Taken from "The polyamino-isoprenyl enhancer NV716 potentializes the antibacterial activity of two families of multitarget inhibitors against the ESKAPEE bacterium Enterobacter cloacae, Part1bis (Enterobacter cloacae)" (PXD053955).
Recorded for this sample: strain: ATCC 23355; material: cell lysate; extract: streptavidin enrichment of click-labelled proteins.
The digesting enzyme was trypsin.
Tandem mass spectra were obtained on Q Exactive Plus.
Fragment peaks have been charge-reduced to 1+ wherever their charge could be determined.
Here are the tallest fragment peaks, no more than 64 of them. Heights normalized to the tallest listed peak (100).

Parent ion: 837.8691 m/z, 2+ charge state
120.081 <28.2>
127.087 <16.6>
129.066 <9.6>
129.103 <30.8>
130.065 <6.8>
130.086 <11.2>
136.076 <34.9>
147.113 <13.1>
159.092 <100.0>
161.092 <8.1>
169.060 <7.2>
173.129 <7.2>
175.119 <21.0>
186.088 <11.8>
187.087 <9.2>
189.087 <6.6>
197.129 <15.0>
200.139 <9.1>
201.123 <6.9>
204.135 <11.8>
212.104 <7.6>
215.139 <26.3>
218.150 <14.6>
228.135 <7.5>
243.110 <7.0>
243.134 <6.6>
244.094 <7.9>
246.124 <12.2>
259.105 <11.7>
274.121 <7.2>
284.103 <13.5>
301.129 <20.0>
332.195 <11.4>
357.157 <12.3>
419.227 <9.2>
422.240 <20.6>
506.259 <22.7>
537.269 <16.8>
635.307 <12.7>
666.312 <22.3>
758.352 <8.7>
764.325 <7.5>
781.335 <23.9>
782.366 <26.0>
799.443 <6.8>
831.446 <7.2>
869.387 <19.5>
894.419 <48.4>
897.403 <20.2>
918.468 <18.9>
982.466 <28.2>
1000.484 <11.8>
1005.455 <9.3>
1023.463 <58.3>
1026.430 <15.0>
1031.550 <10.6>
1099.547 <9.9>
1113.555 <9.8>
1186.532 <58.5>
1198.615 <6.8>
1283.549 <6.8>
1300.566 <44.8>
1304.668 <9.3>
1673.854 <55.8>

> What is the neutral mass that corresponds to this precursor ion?
1673.724 Da; that is (m/z − 1.00728) times 2.

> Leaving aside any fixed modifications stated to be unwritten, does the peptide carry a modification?
Yes, it has deamidation on N10.

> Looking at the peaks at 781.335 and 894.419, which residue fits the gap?
Gap: 113.084 | Match: leucine or isoleucine (L/I) | Residue mass: 113.084

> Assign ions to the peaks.
120.081: F immonium; 129.103: y1-H2O; 130.086: y1-NH3; 136.076: Y immonium; 147.113: y1; 159.092: W immonium; 161.092: a2; 189.087: b2; 200.139: y2-H2O; 201.123: y2-NH3; 215.139: internal-EL-CO; 218.150: y2; 243.134: internal-EL; 246.124: internal-SW-CO; 274.121: internal-SW; 301.129: internal-WN; 357.157: b3-H2O; 422.240: y4; 537.269: y5; 666.312: y6; 781.335: y7; 894.419: y8; 1005.455: y9-H2O; 1023.463: y9; 1186.532: y10; 1283.549: y11-NH3; 1300.566: y11

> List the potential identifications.
TSWNYELDEN[+0.9840]GFAK
Probability correct: 99%

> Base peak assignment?
The peak at m/z 159.092 is the ion W immonium, which here means the immonium ion of tryptophan.

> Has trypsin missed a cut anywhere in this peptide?
It has none.

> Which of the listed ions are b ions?
b2.